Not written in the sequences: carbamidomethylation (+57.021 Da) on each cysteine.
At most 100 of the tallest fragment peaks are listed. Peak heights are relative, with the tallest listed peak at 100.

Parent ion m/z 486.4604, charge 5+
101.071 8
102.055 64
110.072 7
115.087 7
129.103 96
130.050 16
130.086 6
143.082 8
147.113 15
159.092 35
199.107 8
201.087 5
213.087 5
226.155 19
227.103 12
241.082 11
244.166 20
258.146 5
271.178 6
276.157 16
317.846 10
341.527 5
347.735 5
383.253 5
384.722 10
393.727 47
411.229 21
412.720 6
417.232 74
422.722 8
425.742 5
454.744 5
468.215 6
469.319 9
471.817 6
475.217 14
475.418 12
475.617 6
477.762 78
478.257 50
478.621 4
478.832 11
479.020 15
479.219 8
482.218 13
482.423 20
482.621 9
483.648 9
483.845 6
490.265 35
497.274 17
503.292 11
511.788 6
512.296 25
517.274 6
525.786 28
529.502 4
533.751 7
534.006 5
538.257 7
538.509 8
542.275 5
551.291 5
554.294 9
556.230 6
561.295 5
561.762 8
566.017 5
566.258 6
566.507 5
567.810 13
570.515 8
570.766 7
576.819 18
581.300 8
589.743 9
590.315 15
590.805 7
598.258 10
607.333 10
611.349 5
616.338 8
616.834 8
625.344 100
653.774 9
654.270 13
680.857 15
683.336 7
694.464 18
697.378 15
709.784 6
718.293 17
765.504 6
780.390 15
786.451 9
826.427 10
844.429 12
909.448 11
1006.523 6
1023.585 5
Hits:
1. AAKPEPKQEAEPEEEAPKPKPK [99%]
Elemental formula: C107H174N28O36
Monoisotopic mass: 2427.2646 Da
Stretches of unproven order: P4-E5, P6-Q8, P17-K18, P19-K20
Ion assignments:
mz,ion
147.11,y1
244.17,y2
469.32,y4
694.46,y6
347.74,y6++
765.50,y7
383.25,y7++
1023.59,y9
512.30,y9++
576.82,y10++
625.34,y11++
417.23,y11+++
143.08,b2
271.18,b3
497.27,b5
425.74,b8++
490.27,b9++
525.79,b10++
129.10,y1-H2O
130.09,y1-NH3
226.16,y2-H2O
503.29,y9-H2O++
567.81,y10-H2O++
616.34,y11-H2O++
616.83,y11-NH3++
680.86,y12-H2O++
517.27,b10-NH3++
581.30,b11-H2O++
115.09,a2
554.29,internal-PKQEA
556.23,internal-PEEEA
683.34,internal-PKQEAE
101.07,imm(Q)
102.06,imm(E)

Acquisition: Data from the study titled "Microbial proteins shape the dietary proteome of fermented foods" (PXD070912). Conditions of this sample: material: tempeh; extract: SDS lysate, S-Trap tryptic peptides. Cleavage enzyme: trypsin. Note that the data were acquired on Orbitrap Exploris 480 with HCD fragmentation.